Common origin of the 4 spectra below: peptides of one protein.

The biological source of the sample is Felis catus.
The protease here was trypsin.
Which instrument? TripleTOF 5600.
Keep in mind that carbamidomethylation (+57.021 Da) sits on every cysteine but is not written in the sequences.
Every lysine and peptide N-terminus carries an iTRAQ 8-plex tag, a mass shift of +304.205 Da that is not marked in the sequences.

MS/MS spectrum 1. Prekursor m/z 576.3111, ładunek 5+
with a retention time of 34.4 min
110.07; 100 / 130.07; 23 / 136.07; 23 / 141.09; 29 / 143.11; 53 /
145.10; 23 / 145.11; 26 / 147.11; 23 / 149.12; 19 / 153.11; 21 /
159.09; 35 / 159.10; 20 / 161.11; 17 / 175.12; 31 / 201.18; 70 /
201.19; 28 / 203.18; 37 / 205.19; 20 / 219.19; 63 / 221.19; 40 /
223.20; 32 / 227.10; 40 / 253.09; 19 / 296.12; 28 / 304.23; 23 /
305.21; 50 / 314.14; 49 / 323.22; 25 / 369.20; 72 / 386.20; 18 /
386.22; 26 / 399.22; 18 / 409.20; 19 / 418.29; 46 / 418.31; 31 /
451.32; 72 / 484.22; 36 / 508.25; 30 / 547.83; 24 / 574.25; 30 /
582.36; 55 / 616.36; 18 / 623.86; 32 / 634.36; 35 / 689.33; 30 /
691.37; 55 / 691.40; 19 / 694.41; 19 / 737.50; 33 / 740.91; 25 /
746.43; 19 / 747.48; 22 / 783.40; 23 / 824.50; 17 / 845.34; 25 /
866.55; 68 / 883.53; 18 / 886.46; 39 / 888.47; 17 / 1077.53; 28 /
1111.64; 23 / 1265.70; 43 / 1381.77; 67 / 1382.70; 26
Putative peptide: KEVEGDDVPESIM(+15.99)LEMK, 0.99
Fragment matches: 296.12 -> internal PES-H2O | 305.21 -> cleaved tag | 314.14 -> internal PES | 451.32 -> y1 | 547.83 -> b4^2 | 582.36 -> y2 | 691.37 -> b7^2 | 737.50 -> b1 | 740.91 -> b8^2 | 824.50 -> y4 | 866.55 -> b2 | 888.47 -> b11-H2O^2 | 1381.77 -> b7

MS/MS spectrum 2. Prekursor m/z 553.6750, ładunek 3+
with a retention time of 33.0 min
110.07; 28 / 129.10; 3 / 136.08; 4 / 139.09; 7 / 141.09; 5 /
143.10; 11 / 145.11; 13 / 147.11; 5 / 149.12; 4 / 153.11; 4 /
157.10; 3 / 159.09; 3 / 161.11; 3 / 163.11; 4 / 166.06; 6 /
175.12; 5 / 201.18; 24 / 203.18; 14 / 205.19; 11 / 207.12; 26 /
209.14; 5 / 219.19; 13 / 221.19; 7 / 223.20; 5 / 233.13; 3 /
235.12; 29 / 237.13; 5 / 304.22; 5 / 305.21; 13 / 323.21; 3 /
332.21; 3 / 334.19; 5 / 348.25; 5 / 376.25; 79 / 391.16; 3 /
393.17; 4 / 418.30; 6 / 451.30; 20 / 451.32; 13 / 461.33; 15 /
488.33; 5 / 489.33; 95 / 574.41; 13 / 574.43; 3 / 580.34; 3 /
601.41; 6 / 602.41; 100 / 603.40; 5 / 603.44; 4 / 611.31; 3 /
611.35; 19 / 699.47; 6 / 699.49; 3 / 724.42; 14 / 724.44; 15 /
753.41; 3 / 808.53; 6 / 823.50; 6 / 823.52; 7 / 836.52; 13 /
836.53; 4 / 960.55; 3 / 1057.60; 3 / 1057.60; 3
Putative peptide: ALLPHVLCK, 0.99
Fragment matches: 110.07 -> imm H | 207.12 -> internal PH-CO | 209.14 -> internal HV-CO | 235.12 -> internal PH | 237.13 -> internal HV | 305.21 -> cleaved tag | 348.25 -> a1 | 376.25 -> b1 | 451.32 -> y1 | 461.33 -> a2 | 489.33 -> b2 | 574.41 -> a3 | 602.41 -> b3 | 611.35 -> y2 | 699.47 -> b4 | 724.44 -> y3 | 808.53 -> a5 | 823.50 -> y4 | 836.53 -> b5 | 960.55 -> y5 | 1057.60 -> y6

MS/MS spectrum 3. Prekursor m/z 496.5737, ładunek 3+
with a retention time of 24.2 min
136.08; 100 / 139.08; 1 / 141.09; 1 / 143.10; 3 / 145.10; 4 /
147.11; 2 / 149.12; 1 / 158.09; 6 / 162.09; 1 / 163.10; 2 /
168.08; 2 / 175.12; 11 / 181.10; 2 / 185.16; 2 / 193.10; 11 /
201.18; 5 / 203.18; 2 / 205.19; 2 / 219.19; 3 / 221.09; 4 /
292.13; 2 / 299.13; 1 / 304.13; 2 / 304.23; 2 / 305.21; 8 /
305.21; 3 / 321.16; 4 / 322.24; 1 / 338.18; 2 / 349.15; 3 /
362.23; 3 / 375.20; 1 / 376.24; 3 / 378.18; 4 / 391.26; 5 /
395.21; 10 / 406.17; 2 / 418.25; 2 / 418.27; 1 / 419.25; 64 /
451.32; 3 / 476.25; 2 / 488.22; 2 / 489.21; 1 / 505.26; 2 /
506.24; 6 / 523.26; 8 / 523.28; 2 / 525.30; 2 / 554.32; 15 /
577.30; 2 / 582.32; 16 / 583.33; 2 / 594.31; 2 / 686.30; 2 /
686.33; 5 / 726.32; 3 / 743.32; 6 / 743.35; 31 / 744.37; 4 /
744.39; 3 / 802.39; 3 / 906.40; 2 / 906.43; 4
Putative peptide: NYYGYQGYR, 0.99
Fragment matches: 136.08 -> imm Y | 158.09 -> y1-NH3 | 175.12 -> y1 | 193.10 -> internal YG-CO | 221.09 -> internal YG | 292.13 -> internal YQ | 305.21 -> cleaved tag | 321.16 -> y2-NH3 | 338.18 -> y2 | 349.15 -> internal GYQ | 378.18 -> y3-NH3 | 391.26 -> a1 | 395.21 -> y3 | 406.17 -> internal GYQG | 419.25 -> b1 | 506.24 -> y4-NH3 | 523.26 -> y4 | 554.32 -> a2 | 582.32 -> b2 | 686.33 -> y5 | 726.32 -> y6-NH3 | 743.35 -> y6 | 802.39 -> b4 | 906.40 -> y7

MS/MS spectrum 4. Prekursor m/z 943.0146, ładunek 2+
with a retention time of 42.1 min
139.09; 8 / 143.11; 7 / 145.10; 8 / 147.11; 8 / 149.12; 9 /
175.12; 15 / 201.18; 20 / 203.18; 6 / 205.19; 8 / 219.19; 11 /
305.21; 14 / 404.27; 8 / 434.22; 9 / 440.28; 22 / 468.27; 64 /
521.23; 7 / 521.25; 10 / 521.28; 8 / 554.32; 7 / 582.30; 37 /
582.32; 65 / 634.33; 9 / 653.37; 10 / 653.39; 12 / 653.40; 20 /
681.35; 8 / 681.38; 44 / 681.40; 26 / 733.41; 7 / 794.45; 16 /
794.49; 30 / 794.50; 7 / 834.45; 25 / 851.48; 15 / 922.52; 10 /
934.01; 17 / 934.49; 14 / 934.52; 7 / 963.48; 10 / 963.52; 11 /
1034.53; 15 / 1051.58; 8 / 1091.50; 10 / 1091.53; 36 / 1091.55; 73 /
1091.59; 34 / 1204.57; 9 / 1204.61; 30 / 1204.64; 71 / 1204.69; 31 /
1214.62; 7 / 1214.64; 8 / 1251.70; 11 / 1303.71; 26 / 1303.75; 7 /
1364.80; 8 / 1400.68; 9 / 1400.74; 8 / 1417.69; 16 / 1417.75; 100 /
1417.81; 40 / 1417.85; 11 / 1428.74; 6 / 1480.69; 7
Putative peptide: YNVLGAETVISQMR, 0.99
Fragment matches: 175.12 -> y1 | 434.22 -> y3 | 440.28 -> a1 | 468.27 -> b1 | 521.25 -> y4 | 554.32 -> a2 | 582.32 -> b2 | 634.33 -> y5 | 653.40 -> a3 | 681.38 -> b3 | 733.41 -> y6 | 794.49 -> b4 | 834.45 -> y7 | 851.48 -> b5 | 922.52 -> b6 | 934.01 -> precursor-H2O^2 | 934.49 -> precursor-NH3^2 | 963.48 -> y8 | 1034.53 -> y9 | 1051.58 -> b7 | 1091.55 -> y10 | 1204.64 -> y11 | 1251.70 -> b9 | 1303.71 -> y12 | 1364.80 -> b10 | 1400.74 -> y13-NH3 | 1417.75 -> y13

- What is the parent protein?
  Uncharacterized protein (HNRNPUL2, A0ABI7YLJ9).

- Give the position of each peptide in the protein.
  ALLPHVLCK (399-407), YNVLGAETVISQMR (482-495), KEVEGDDVPESIMLEMK (578-594), NYYGYQGYR (739-747).

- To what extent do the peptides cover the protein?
  Covered: 49 of 747 residues = 7%.